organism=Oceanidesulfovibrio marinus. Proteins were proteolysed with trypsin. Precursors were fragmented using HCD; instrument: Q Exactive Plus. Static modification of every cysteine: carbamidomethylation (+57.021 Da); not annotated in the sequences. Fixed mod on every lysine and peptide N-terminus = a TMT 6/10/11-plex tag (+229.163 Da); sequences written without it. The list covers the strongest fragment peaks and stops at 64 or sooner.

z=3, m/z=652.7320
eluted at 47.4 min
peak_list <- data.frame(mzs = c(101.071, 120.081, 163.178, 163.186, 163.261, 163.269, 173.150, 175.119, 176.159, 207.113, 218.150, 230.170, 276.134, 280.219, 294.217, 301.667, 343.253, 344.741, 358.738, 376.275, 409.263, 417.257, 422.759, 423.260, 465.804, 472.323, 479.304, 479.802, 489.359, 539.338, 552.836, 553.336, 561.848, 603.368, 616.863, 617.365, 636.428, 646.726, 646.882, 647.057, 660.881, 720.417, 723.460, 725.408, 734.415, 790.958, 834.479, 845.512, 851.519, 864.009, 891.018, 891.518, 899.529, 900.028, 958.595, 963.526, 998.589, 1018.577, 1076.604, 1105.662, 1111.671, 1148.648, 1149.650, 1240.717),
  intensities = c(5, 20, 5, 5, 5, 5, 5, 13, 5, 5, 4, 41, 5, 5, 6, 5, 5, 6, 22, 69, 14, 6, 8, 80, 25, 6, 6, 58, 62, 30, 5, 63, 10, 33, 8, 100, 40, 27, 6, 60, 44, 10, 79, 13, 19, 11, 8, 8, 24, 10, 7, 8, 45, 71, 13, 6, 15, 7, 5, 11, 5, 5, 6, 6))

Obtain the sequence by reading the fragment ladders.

The precursor has m/z 652.7320 and charge 3+, which gives a neutral mass of 1955.174 Da.

y-ion series, C-terminus onward, starting at 19.018 (water plus a proton):
y1 376.275: +357.257 = K(+229.16)
y2 489.359: +113.084 = L/I
y3 636.428: +147.069 = F
y4 723.460: +87.032 = S
y5 851.519: +128.059 = Q
y6 998.589: +147.070 = F
y7 1111.671: +113.082 = L/I
y8 1240.717: +129.046 = E
From the last y ion to the whole peptide (MH+): 715.46 = a gap that could be E + K(+229.16), after taking off the terminal +229.16

b series from the N-terminal end, starting value H+ (1.007):
b? 845.512: +844.505 = a gap, left open
b? 958.595: +113.083 = L/I
b? 1105.662: +147.067 = F

That gives {715.46}ELFQSFLK; these steps do not settle the rest. Mass does not tell L from I, so L stands for either.

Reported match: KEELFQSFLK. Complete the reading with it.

The gap of 715.46 is (+229.16)-K(+229.16)E, calculated 715.463.
Whole peptide: calculated 1955.170 Da, measured 1955.174.

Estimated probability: 99%
Peak assignments:
376.275	y1
489.359	y2
636.428	y3
723.460	y4
851.519	y5
998.589	y6
1111.671	y7
1240.717	y8
294.217	b1^2
358.738	b2^2
845.512	b3
423.260	b3^2
958.595	b4
479.802	b4^2
1105.662	b5
553.336	b5^2
617.365	b6^2
660.881	b7^2
734.415	b8^2
790.958	b9^2
417.257	y5-18^2
725.408	b8-18^2
646.726	p-18^3
647.057	p-17^3
276.134	internal FQ
101.071	imm. Q
120.081	imm. F
230.170	tag ion